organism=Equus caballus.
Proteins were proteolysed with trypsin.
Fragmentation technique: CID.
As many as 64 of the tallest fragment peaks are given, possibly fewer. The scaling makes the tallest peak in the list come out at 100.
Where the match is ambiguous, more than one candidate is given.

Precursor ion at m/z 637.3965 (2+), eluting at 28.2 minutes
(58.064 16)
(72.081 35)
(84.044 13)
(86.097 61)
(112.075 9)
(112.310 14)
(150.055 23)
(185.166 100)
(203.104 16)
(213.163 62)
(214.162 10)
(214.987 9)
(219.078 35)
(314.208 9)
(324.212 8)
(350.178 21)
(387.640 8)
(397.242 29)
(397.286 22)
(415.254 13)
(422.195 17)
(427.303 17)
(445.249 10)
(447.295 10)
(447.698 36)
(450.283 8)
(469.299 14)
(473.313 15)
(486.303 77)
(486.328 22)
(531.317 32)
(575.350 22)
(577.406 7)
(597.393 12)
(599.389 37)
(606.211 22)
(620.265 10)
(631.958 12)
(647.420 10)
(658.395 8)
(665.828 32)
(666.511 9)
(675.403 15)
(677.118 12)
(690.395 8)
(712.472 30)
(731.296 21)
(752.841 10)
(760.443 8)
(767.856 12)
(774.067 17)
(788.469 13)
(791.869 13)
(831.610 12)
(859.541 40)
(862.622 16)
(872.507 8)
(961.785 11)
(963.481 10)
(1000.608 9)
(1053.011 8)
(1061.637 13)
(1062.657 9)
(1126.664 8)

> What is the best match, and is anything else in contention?
VITTFLLPLTR
Assignment confidence: 99%

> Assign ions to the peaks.
486.303 is y_4, 599.389 is y_5, 712.472 is y_6, 859.541 is y_7, 1061.637 is y_9, 531.317 is y_9^2+, 213.163 is b_2, 314.208 is b_3, 415.254 is b_4, 675.403 is b_6, 397.242 is b_4-H2O, 185.166 is a_2, 203.104 is int TT, 72.081 is Imm-V, 86.097 is Imm-L/I

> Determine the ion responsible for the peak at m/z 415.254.
m/z 415.254 is due to b_4, that is, the first 4 residues (VITT), charge 1+.